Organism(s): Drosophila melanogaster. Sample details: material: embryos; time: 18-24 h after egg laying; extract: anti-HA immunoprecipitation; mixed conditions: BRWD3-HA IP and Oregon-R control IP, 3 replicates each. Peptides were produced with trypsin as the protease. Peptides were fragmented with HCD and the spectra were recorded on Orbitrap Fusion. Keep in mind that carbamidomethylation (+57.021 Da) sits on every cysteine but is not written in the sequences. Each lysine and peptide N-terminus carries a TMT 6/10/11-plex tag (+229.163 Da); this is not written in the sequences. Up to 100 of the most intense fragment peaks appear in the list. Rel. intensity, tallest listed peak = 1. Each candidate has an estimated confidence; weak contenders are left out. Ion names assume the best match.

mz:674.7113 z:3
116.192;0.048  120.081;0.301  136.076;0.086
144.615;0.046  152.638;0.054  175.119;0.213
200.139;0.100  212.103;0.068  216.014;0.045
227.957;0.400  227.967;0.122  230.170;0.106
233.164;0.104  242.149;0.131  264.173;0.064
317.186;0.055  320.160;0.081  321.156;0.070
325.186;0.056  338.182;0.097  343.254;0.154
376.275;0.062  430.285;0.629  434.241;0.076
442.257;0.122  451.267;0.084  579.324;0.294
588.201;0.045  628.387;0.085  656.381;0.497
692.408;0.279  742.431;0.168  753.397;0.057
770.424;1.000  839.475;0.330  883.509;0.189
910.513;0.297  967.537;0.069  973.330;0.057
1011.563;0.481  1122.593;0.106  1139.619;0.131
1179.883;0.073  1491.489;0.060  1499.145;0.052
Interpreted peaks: 120.081 (imm F), 136.076 (imm Y), 175.119 (y1), 230.170 (cleaved tag), 242.149 (LQ internal), 320.160 (TAF internal), 321.156 (y2-NH3), 338.182 (y2), 343.254 (b1), 430.285 (b2), 434.241 (y3-NH3), 451.267 (y3), 579.324 (y4), 628.387 (a4), 656.381 (b4), 692.408 (y5), 742.431 (a5), 753.397 (b5-NH3), 770.424 (b5), 839.475 (y6), 883.509 (b6), 910.513 (y7), 1011.563 (b7), 1122.593 (y9-NH3), 1139.619 (y9)
Best candidate: LSPENLQTAFIQIYR
Posterior probability: 99%
Modifications: only the fixed ones
Calculated mass: 2021.1149 Da
Precursor error: -1.4 ppm
Intensity explained: 78%
Backbone bonds with an ion: 13 of 14
Measured neutral mass: 2021.112 Da